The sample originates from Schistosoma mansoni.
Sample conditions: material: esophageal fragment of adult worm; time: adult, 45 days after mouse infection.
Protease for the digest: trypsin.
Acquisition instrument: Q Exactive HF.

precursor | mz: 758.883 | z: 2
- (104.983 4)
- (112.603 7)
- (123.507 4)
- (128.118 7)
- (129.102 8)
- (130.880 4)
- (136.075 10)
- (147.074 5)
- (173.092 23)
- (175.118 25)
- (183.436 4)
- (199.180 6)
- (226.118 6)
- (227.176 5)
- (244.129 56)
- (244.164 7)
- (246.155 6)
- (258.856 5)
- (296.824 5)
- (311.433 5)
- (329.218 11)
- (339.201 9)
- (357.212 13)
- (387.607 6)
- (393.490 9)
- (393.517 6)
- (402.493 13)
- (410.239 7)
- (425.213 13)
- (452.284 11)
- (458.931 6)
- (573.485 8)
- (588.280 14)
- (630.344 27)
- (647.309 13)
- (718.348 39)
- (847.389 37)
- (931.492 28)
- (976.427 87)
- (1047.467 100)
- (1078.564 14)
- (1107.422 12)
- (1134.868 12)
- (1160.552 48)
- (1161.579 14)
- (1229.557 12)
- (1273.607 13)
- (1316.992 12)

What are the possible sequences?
{"TAALLAEEASANEAR": "very strong, 99%"}

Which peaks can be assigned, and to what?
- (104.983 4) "?"
- (112.603 7) "?"
- (123.507 4) "?"
- (128.118 7) "?"
- (129.102 8) "?"
- (130.880 4) "?"
- (136.075 10) "?"
- (147.074 5) "?"
- (173.092 23) "b2"
- (175.118 25) "y1"
- (183.436 4) "?"
- (199.180 6) "int LL-28"
- (226.118 6) "b3-18"
- (227.176 5) "int LL"
- (244.129 56) "b3"
- (244.164 7) "?"
- (246.155 6) "y2"
- (258.856 5) "?"
- (296.824 5) "?"
- (311.433 5) "?"
- (329.218 11) "a4"
- (339.201 9) "b4-18"
- (357.212 13) "b4"
- (387.607 6) "?"
- (393.490 9) "?"
- (393.517 6) "?"
- (402.493 13) "?"
- (410.239 7) "?"
- (425.213 13) "?"
- (452.284 11) "b5-18"
- (458.931 6) "?"
- (573.485 8) "?"
- (588.280 14) "?"
- (630.344 27) "?"
- (647.309 13) "y6"
- (718.348 39) "y7"
- (847.389 37) "y8"
- (931.492 28) "?"
- (976.427 87) "y9"
- (1047.467 100) "y10"
- (1078.564 14) "?"
- (1107.422 12) "?"
- (1134.868 12) "?"
- (1160.552 48) "y11"
- (1161.579 14) "?"
- (1229.557 12) "?"
- (1273.607 13) "?"
- (1316.992 12) "?"

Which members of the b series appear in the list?
b2, b3 and b4.

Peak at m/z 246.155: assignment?
The identity of the m/z 246.155 peak is y2: the last 2 residues (AR), charge 1+.